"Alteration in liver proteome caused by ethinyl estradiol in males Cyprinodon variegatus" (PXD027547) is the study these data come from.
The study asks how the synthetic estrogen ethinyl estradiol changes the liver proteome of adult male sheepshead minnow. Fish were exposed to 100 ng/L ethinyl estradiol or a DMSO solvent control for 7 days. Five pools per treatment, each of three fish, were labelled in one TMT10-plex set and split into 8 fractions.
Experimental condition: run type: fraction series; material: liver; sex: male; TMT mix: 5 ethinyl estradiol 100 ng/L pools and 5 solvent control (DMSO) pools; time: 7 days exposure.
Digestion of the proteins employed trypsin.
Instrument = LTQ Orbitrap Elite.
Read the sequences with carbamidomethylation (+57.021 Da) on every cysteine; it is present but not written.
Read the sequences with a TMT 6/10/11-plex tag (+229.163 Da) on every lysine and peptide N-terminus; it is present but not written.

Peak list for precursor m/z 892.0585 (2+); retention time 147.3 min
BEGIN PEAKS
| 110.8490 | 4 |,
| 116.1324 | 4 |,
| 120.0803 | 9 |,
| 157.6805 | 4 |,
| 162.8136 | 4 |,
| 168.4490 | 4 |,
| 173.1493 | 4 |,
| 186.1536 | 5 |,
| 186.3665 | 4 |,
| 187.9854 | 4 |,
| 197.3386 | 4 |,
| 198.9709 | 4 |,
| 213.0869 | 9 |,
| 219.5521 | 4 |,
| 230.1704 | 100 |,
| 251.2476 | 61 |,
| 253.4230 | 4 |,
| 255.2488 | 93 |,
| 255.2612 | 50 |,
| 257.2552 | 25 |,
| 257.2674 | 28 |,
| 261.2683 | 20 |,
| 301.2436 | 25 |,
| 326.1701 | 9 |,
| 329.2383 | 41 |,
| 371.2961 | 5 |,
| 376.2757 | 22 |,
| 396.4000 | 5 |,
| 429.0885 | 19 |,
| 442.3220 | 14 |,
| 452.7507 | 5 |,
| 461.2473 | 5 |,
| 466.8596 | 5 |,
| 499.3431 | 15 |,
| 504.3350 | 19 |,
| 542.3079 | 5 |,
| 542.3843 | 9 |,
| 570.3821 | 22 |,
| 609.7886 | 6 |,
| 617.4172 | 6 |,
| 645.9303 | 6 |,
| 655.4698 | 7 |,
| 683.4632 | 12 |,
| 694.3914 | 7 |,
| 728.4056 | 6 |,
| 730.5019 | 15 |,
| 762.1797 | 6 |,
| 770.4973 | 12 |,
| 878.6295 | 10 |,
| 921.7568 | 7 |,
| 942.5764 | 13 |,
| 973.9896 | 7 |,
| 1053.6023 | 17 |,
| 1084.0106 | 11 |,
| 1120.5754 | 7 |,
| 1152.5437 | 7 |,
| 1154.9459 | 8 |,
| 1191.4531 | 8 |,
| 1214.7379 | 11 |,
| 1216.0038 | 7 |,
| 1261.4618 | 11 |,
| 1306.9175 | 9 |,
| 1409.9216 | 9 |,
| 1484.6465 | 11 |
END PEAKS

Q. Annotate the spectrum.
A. 376.2757 [y1 +K]; 504.3350 [y2 +Q]; 617.4172 [y3 +I]; 730.5019 [y4 +L]; 942.5764 [y6 +PD]; 329.2383 [b1 +V]; 442.3220 [b2 +L]; 499.3431 [b3 +G]; 570.3821 [b4 +A]; 683.4632 [b5 +I]; 770.4973 [b6 +S]; 301.2436 [a1]; 542.3843 [a4]; 655.4698 [a5]; 326.1701 [int. PDL]; 230.1704 [whole tag]

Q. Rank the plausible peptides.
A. VLGAISAPDLIQK
Probability correct: 0.99
Next best: nothing close

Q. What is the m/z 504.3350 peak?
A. The signal at m/z 504.3350 corresponds to y2, namely the last 2 residues (QK), charge 1+.

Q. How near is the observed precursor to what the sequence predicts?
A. The calculated m/z equals 892.0583; accordingly, the error equals +0.2 ppm.